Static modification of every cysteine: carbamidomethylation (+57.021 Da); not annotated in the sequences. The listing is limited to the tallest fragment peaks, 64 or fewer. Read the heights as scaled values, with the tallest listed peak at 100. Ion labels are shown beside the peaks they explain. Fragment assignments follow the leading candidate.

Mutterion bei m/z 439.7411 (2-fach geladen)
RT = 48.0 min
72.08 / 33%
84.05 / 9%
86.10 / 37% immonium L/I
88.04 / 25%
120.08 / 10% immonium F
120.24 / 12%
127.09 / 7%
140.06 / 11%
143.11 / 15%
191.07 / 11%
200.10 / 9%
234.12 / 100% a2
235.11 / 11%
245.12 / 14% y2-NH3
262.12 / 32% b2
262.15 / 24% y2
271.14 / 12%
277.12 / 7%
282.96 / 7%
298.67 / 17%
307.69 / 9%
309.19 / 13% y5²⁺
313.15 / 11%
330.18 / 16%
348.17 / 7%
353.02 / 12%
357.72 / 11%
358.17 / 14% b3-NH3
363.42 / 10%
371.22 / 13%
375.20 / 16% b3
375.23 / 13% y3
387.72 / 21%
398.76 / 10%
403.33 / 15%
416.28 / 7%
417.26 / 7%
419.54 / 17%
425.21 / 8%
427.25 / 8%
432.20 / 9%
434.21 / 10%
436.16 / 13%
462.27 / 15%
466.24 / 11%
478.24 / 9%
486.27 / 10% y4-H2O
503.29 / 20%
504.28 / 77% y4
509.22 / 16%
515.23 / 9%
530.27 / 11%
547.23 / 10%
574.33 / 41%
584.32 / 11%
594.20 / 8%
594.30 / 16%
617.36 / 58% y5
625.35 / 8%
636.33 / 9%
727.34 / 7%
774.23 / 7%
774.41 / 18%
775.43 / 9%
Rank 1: NFIELSR
Estimated confidence: leaning
Lower-ranked matches: nothing close
Neutral mass: 877.468 Da

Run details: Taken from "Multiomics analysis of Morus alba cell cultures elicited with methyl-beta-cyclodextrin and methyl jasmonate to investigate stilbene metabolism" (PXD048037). Source species: Morus alba. Lyophilized cells washed, phenol protein extraction, methanol/ammonium acetate precipitation, trypsin digestion, C18 cleanup; Agilent 1290 UHPLC with AdvanceBio Peptide mapping column, 3-40% ACN gradient, 6550 iFunnel Q-TOF, Auto MS/MS top 20, label-free. The sample: material: suspension culture cells; extract: total protein, phenol extraction, tryptic digest. Digestion: trypsin. The spectra come from 6550 iFunnel Q-TOF LC/MS, and fragmentation was by CID.